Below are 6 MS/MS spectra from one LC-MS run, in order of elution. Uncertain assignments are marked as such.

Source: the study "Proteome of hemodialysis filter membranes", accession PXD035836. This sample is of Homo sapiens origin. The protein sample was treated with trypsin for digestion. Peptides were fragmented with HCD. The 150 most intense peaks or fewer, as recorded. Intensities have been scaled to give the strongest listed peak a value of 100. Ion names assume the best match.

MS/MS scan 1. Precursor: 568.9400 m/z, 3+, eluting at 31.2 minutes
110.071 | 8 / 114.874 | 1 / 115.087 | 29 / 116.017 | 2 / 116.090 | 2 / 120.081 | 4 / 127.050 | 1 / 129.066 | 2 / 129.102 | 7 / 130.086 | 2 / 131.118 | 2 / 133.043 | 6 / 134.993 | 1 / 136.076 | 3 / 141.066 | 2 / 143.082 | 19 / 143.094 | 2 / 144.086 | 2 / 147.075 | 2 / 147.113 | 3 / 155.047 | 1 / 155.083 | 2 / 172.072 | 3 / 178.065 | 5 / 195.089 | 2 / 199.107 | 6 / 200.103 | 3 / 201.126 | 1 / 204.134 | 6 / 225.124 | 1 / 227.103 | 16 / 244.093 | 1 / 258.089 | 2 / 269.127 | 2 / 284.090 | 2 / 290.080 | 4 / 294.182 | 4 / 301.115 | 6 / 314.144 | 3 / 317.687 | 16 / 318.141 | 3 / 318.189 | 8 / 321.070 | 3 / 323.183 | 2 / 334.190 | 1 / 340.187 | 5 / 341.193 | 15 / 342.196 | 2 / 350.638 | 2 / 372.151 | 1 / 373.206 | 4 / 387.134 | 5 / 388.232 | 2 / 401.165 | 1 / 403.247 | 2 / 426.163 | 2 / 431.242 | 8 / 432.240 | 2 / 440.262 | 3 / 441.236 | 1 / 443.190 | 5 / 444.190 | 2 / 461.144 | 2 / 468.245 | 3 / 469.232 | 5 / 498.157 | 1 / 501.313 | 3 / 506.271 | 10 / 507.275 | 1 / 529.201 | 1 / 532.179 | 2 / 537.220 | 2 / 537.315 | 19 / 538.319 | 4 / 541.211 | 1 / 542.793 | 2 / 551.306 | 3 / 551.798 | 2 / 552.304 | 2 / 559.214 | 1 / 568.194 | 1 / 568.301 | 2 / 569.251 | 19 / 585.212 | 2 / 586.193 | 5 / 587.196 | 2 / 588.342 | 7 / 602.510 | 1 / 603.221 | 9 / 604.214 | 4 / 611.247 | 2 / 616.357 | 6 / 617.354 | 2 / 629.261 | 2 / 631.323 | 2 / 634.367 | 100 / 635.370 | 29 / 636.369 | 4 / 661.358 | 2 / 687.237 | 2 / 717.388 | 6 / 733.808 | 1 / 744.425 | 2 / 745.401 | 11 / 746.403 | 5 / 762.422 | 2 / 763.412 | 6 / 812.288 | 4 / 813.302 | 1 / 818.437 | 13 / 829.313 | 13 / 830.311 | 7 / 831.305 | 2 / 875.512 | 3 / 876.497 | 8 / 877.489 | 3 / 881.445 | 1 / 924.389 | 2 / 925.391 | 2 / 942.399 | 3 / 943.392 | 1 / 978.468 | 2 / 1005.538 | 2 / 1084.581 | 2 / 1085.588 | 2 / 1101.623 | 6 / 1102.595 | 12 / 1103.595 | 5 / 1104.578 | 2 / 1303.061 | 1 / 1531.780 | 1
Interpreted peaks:
147.11  y1 +K
204.13  y2 +G
341.19  y3 +H
440.26  y4 +V
537.32  y5 +P
634.37  y6 +P
317.69  y6++
763.41  y7 +Q[Deamidated]
876.50  y8 +L
1005.54  y9 +E
1102.60  y10 +P
551.80  y10++
143.08  b2 +AA
200.10  b3 +G
314.14  b4 +N
443.19  b5 +E
603.22  b6 +C[Carbamidomethyl]
829.31  b8 +PE
942.40  b9 +L
129.10  y1-H2O
130.09  y1-NH3
323.18  y3-H2O
1084.58  y10-H2O
542.79  y10-H2O++
426.16  b5-NH3
585.21  b6-H2O
586.19  b6-NH3
812.29  b8-NH3
924.39  b9-H2O
115.09  a2
129.07  int(AG)
172.07  int(GN)
195.09  int(HG)
199.11  int(PE-CO)
227.10  int(PE)
244.09  int(NE)
258.09  int(C[Carbamidomethyl]P)
290.08  int(EC[Carbamidomethyl])
294.18  int(PPV)
301.12  int(GNE)
334.19  int(PVH)
340.19  int(PEL)
372.15  int(AGNE)
387.13  int(EC[Carbamidomethyl]P)
431.24  int(PPVH)
461.14  int(GNEC[Carbamidomethyl])
469.23  int(PELQ[Deamidated])
110.07  H immonium
133.04  C(cam) immonium
116.09  a2 M+1
144.09  b2 M+1
318.19  y6++ M+1
342.20  y3 M+1
444.19  b5 M+1
538.32  y5 M+1
552.30  y10++ M+1
587.20  b6-NH3 M+1
635.37  y6 M+1
636.37  y6 M+2
830.31  b8 M+1
925.39  b9-H2O M+1
1085.59  y10-H2O M+1
1103.60  y10 M+1
Possible peptides: {"AAGNEC[Carbamidomethyl]PELQ[Deamidated]PPVHGK": "98%"}
PTMs: carbamidomethylation on C6 and deamidation on Q10; Molecular formula: C72H113N21O25S; Intensity explained: 70%; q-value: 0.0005; Observed mass: 1703.798 Da

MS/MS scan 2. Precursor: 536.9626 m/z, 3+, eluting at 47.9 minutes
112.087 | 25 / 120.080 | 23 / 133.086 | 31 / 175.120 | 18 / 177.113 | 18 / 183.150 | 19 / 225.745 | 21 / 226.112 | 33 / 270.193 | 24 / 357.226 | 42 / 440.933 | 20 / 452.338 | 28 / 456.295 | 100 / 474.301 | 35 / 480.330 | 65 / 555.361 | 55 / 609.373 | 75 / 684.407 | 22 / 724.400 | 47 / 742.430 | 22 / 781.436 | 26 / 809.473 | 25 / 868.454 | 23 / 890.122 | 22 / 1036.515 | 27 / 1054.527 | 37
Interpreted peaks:
175.12  y1 +R
357.23  y3 +LS[Dehydrated]
456.30  y4 +V
555.36  y5 +V
684.41  y6 +E
270.19  b2 +RI
480.33  b4 +PI
609.37  b5 +E
724.40  b6 +D
868.45  b8 +GS
1054.53  b10 +GE
1036.52  b10-H2O
452.34  a4
112.09  R-NH3 immonium
Possible peptides: {"RIPIEDGSGEVVLS[Dehydrated]R": "85%"}
PTMs: dehydration on S14; Molecular formula: C69H117N21O23; Intensity explained: 67%; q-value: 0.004; Observed mass: 1607.866 Da

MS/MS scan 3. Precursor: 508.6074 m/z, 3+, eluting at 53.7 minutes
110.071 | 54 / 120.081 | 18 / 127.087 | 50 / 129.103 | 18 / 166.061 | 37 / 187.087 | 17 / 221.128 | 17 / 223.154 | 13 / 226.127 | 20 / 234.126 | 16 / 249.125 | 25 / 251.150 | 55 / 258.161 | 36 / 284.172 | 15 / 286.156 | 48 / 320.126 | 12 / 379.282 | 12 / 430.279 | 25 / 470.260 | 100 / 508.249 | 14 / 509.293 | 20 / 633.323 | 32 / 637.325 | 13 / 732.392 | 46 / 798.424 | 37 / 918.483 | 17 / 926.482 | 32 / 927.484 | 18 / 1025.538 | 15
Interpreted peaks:
430.28  y4
284.17  y5++ +H
798.42  y8 +SGS
926.48  y9 +Q
1025.54  y10 +V
637.33  y12++ +TF
251.15  b2 +IH
223.15  a2
110.07  H immonium
120.08  F immonium
927.48  y9 M+1
Possible peptides: {"IHTFVQSGSHLAAR": "90%"}
PTMs: none; Molecular formula: C67H106N22O19; Intensity explained: 35%; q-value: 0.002; Observed mass: 1522.800 Da

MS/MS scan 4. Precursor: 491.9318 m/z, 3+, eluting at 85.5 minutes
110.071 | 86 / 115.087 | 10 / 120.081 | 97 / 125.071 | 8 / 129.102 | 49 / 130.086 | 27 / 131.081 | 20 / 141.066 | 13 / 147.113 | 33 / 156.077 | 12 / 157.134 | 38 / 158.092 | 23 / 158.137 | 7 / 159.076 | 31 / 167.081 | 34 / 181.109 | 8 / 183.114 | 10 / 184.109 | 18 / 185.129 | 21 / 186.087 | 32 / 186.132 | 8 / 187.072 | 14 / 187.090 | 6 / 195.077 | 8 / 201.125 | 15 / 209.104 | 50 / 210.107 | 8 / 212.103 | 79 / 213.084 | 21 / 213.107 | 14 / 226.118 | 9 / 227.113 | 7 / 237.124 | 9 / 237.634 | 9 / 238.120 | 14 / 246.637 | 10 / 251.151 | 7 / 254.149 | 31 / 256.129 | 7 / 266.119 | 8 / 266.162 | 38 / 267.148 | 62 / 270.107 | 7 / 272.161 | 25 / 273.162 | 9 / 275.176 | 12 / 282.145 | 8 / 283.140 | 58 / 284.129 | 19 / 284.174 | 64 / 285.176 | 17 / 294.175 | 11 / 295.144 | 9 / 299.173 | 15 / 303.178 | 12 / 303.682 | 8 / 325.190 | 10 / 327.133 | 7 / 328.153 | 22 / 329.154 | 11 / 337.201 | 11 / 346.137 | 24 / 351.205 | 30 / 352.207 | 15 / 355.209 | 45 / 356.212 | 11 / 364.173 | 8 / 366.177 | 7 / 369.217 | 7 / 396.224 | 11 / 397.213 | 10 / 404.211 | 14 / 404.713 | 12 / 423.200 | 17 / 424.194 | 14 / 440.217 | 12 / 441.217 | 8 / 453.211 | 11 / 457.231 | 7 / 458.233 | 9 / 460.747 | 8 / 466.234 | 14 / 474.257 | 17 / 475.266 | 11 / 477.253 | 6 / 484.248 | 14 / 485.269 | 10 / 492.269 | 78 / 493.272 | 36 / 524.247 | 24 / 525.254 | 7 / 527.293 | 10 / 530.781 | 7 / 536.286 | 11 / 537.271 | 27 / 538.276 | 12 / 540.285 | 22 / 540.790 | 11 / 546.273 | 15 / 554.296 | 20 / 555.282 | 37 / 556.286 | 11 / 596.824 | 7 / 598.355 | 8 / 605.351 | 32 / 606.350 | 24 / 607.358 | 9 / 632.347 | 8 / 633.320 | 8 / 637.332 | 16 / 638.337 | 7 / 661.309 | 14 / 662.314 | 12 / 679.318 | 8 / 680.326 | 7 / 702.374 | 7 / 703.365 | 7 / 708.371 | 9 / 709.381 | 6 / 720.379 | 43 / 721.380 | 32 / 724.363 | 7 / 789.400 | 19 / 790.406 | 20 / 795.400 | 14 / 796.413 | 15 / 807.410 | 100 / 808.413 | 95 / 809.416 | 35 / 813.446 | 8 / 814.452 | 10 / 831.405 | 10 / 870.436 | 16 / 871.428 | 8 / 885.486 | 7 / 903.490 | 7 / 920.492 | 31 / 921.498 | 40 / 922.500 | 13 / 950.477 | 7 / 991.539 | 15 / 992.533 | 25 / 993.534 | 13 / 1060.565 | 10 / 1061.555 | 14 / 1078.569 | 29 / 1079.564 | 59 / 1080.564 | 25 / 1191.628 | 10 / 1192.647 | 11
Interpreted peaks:
147.11  y1 +K
284.17  y2 +H
355.21  y3 +A
246.64  y4++ +H
605.35  y5 +L
303.18  y5++
720.38  y6 +D
807.41  y7 +S
404.21  y7++
920.49  y8 +L
460.75  y8++
991.54  y9 +A
1078.57  y10 +S
212.10  b2 +PN
283.14  b3 +A
396.22  b4 +L
554.30  b6 +SA
129.10  y1-H2O
130.09  y1-NH3
266.16  y2-H2O
267.15  y2-NH3
337.20  y3-H2O
474.26  y4-H2O
238.12  y4-NH3++
702.37  y6-H2O
789.40  y7-H2O
1060.57  y10-H2O
530.78  y10-H2O++
195.08  b2-NH3
466.23  b5-NH3
536.29  b6-H2O
537.27  b6-NH3
184.11  a2
131.08  int(SA-CO)
141.07  int(SA-H2O)
157.13  int(AL-CO)
158.09  int(NA-CO)
159.08  int(SA)
181.11  int(HA-CO)
183.11  int(LS-H2O)
185.13  int(AL)
186.09  int(NA)
201.13  int(LS)
209.10  int(HA)
251.15  int(LH)
254.15  int(ALS-H2O)
272.16  int(ALS)
299.17  int(NAL)
366.18  int(DLH)
453.21  int(SDLH)
110.07  H immonium
158.14  int(AL-CO) M+1
187.09  int(NA) M+1
210.11  int(HA) M+1
213.11  b2 M+1
273.16  int(ALS) M+1
285.18  y2 M+1
303.68  y5++ M+1
356.21  y3 M+1
404.71  y7++ M+1
538.28  b6-NH3 M+1
606.35  y5 M+1
607.36  y5 M+2
721.38  y6 M+1
808.41  y7 M+1
809.42  y7 M+2
Possible peptides: {"PNALSALSDLHAHK": "99%"}
PTMs: none; Molecular formula: C64H104N20O20; Intensity explained: 57%; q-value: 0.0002; Observed mass: 1472.774 Da

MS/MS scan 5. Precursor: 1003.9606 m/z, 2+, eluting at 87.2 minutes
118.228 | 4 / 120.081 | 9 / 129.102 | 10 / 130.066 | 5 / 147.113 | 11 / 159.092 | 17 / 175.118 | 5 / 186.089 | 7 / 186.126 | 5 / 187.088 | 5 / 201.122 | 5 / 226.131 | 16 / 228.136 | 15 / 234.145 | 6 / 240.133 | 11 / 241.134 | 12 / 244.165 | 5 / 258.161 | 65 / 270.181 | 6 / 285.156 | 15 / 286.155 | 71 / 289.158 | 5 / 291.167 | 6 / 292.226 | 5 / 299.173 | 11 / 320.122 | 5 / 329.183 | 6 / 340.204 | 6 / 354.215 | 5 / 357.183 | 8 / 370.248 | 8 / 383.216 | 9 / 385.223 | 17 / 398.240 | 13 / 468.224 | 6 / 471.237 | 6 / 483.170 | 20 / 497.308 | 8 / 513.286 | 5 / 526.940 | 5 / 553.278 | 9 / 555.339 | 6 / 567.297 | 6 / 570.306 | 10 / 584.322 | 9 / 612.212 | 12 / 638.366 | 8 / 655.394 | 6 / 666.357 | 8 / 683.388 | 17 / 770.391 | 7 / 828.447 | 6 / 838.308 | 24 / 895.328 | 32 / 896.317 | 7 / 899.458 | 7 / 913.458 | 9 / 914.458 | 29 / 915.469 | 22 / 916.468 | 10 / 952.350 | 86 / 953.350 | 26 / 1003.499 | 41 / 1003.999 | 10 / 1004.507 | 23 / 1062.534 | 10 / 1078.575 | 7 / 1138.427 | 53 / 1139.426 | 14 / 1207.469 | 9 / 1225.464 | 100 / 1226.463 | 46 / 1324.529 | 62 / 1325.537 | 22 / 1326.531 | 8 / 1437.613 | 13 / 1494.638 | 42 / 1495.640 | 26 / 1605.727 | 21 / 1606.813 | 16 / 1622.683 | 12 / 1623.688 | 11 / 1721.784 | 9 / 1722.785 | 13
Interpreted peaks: none
Possible peptides: not identified
Observed mass: 2005.907 Da

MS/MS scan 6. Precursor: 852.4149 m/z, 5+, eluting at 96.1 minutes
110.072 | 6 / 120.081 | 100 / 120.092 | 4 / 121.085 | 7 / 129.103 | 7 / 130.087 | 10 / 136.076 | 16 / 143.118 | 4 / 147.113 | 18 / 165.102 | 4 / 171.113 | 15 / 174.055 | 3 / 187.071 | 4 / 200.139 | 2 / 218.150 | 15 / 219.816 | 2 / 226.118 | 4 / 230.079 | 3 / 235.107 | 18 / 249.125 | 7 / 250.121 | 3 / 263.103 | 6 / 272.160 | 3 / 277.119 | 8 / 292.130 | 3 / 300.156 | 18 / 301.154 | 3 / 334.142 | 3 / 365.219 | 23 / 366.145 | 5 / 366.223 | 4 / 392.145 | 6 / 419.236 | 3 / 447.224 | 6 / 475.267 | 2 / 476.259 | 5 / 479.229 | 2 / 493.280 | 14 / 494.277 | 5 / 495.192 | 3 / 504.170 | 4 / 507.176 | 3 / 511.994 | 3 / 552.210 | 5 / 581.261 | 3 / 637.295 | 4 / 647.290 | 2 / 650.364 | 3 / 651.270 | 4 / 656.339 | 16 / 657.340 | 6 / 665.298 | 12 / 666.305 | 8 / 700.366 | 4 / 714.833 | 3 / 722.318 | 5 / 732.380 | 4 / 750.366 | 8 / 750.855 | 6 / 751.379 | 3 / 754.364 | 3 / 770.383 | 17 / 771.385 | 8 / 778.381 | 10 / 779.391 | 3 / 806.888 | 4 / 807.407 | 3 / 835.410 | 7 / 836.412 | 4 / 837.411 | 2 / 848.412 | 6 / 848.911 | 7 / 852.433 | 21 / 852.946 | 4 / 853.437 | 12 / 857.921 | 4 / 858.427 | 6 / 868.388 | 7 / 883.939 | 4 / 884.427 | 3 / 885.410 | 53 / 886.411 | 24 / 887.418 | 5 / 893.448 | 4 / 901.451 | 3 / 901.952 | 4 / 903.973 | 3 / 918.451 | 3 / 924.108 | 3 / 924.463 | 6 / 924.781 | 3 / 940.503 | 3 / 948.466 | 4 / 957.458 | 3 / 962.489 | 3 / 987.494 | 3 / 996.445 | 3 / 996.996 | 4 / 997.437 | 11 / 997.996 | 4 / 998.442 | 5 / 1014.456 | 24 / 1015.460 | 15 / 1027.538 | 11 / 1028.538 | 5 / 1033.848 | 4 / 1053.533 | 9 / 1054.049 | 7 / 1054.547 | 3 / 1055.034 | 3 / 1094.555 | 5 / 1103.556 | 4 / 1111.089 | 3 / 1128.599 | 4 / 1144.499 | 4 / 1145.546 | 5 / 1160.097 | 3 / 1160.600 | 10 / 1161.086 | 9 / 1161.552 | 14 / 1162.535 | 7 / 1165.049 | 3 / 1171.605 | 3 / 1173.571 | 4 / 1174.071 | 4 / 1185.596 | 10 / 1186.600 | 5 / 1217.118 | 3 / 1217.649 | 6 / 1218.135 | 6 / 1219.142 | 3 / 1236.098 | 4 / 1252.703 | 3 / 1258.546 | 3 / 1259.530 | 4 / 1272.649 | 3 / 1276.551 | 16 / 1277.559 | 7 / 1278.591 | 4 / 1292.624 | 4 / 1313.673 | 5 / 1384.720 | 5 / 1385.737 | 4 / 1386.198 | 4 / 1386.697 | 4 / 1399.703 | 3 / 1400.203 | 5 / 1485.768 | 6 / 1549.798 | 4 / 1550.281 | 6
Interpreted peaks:
147.11  y1 +K
218.15  y2 +A
365.22  y3 +F
493.28  y4 +Q
656.34  y5 +Y
770.38  y6 +N
885.41  y7 +D
1014.46  y8 +E
581.26  y9++ +F
1276.55  y10 +D
1173.57  y20++
171.11  b2 +LG
300.16  b3 +E
447.22  b4 +F
665.30  b5 +W[Dioxidation]
778.38  b6 +L
835.41  b7 +G
714.83  b12++
806.89  b14++ +AL
924.11  b25+++
129.10  y1-H2O
130.09  y1-NH3
200.14  y2-H2O
475.27  y4-H2O
476.26  y4-NH3
868.39  y7-NH3
996.45  y8-H2O
997.44  y8-NH3
1144.50  y9-NH3
1258.55  y10-H2O
1259.53  y10-NH3
1165.05  y20-NH3++
647.29  b5-H2O
848.41  b15-H2O++
848.91  b15-NH3++
883.94  b16-H2O++
884.43  b16-NH3++
948.47  b17-NH3++
143.12  a2
272.16  a3
807.41  a7
187.07  int(GE)
230.08  int(ND)
235.11  int(DF-CO)
249.13  int(EF-CO)
263.10  int(DF)
277.12  int(EF)
292.13  int(YQ)
301.15  int(TAQ)
334.14  int(GEF)
366.15  int(FW[Dioxidation])
392.15  int(DFE)
479.23  int(FW[Dioxidation]L)
495.19  int(EFW[Dioxidation])
507.18  int(DFED)
552.21  int(GEFW[Dioxidation])
110.07  H immonium
120.08  F immonium
136.08  Y immonium
121.09  F immonium M+1
366.22  y3 M+1
657.34  y5 M+1
666.31  b5 M+1
771.39  y6 M+1
779.39  b6 M+1
836.41  b7 M+1
837.41  b7 M+2
886.41  y7 M+1
887.42  y7 M+2
998.44  y8-NH3 M+1
1015.46  y8 M+1
1174.07  y20++ M+1
1277.56  y10 M+1
Possible peptides: {"LGEFW[Dioxidation]LGNDNIHALTAQGTSELRVDLVDFEDNYQFAK": "40%"}
Observed mass: 4257.038 Da